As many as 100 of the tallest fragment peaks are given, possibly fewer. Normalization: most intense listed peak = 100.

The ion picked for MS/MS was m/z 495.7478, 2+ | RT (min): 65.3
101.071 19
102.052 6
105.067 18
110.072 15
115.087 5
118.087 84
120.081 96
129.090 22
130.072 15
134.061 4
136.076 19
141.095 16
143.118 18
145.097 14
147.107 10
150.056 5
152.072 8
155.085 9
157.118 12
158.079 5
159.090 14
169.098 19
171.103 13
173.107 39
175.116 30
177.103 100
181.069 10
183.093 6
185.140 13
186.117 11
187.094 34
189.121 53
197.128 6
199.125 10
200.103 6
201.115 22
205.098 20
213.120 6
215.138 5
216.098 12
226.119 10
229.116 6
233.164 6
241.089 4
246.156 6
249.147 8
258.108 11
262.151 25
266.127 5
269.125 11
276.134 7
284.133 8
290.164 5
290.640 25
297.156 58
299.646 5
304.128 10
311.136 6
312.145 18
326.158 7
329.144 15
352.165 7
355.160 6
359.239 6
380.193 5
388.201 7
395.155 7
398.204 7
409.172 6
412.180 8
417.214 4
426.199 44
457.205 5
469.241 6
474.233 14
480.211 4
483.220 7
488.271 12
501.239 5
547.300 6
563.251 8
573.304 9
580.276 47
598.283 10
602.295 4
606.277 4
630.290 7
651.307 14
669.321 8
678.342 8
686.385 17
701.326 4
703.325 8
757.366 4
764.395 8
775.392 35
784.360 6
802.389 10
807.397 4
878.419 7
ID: GFPAQEATAV - near certain, 99%
Modifications: none
Molecular formula: C44H67N11O15
Calculated mass: 989.4818 Da
Bond coverage: 6 of 9
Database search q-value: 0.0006
Protein match: Mucin-5B (MUC5B, Q9HC84)
Position in protein: 5753-5762
Order not shown by the fragments: G1-F2, P3-Q5
Annotated peaks:
118.087 → y1
189.121 → y2
205.098 → b2
501.239 → b5
630.290 → b6
701.326 → b7
802.389 → b8
784.360 → b8-H2O
177.103 → a2
602.295 → a6
297.156 → internal PAQ
311.136 → internal AQE-H2O
329.144 → internal AQE
426.199 → internal PAQE
598.283 → internal PAQEAT
101.071 → imm(Q)
120.081 → imm(F)

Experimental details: Organism of origin: Homo sapiens. Experimental condition: material: saliva. The proteins were cleaved with trypsin. The mass spectrometer used for acquisition was Q Exactive.